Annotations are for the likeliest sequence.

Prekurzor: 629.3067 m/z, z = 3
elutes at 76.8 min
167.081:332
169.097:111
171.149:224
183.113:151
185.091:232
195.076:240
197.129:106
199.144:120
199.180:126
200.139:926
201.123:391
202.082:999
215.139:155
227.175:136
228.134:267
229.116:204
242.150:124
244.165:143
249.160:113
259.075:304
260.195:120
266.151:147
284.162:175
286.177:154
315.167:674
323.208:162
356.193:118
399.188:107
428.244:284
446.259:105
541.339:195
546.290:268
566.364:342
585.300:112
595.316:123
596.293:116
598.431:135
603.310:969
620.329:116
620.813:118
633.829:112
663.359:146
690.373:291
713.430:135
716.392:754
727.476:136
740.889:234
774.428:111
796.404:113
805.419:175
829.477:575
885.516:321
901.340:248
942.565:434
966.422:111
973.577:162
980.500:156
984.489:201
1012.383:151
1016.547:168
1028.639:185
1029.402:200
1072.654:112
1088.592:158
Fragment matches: y2 +IK 260.20 | y8 885.52 | y11++ +EDH 633.83 | y12++ +L 690.37 | y13++ +T 740.89 | y14++ +E 805.42 | y14-H2O++ 796.40 | b2-H2O 259.08
Plausible peptides:
- EM(+15.99)ETLEDHPVFNPAIK 90%
Mods: oxidation on M2
Chemical formula: C83H128N20O28S
Monoisotopic mass: 1884.8928 Da
Precursor mass error: +2.9 ppm
Share of listed intensity explained: 11%
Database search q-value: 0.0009
Measured neutral mass: 1884.898 Da
Residues the ladder does not order: E1-M2, E6-H8, P9-A14, I15-K16
Likely also present: SNILLLGPTGSGK (2+, m/z 628.86): b2 202.08 | b3 315.17 | y6 546.29 | y7 603.31 | y8 716.39 | y9 829.48 | y10 942.57

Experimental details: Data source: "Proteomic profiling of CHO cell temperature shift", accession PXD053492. The origin of the sample is Cricetulus griseus. Sample details: strain: CHO-K1 (monoclonal antibody producing); material: cells; medium: SFM-II; treatment: 37 °C (no shift). enzyme=trypsin. Fragmentation by HCD; spectra measured on Orbitrap Eclipse.